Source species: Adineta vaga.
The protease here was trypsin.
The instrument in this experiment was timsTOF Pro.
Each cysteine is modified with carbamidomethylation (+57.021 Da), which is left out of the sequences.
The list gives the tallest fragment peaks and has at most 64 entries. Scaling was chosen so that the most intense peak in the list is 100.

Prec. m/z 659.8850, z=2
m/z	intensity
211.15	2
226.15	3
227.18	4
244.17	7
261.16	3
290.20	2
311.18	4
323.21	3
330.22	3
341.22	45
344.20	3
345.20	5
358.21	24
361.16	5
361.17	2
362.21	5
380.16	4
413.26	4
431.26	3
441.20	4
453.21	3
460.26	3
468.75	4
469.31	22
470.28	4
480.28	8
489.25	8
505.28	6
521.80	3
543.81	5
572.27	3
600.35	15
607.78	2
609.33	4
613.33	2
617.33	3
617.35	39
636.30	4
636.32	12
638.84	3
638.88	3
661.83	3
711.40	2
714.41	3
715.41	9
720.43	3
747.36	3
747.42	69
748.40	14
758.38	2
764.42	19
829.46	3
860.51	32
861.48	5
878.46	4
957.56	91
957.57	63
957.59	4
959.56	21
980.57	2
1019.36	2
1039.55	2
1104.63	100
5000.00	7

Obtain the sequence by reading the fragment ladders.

Given a precursor m/z of 659.8850 and a charge of 2+, the neutral mass equals 1317.755 Da.

y ladder, starting at 19.018 for water plus a proton, read from the C-terminus:
y2 244.17: +225.15 = a gap consistent with K + P
y3 341.22: +97.05 = P
y4 469.31: +128.09 = K
y5 600.35: +131.04 = M
y6 747.42: +147.07 = F
y7 860.51: +113.09 = L/I
y8 957.56: +97.05 = P
y9 1104.63: +147.07 = F
From the final y ion to the full peptide (MH+): 214.13 = a gap consistent with L/I + T

What the steps support is <gap 214.13>FPLFMKP<gap 225.15>; they leave the rest open. I and L are not distinguished.

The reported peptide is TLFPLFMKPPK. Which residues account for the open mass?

214.13 = TL (calculated 214.132)
225.15 = PK (calculated 225.148)
Calculated mass 1317.752 Da; observed 1317.755 Da.

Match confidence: confident
Interpreted peaks: 1104.63 is y9, 957.56 is y8, 747.42 is y6, 341.22 is y3, 617.35 is internal-PLFMK, 860.51 is y7, 358.21 is internal-LFP, 469.31 is y4, 600.35 is y5, 489.25 is internal-PLFM, 244.17 is y2, 505.28 is internal-FPLF, 362.21 is b3, 323.21 is y3-H2O, 226.15 is y2-H2O, 344.20 is b3-H2O, 261.16 is internal-LF, 211.15 is internal-PL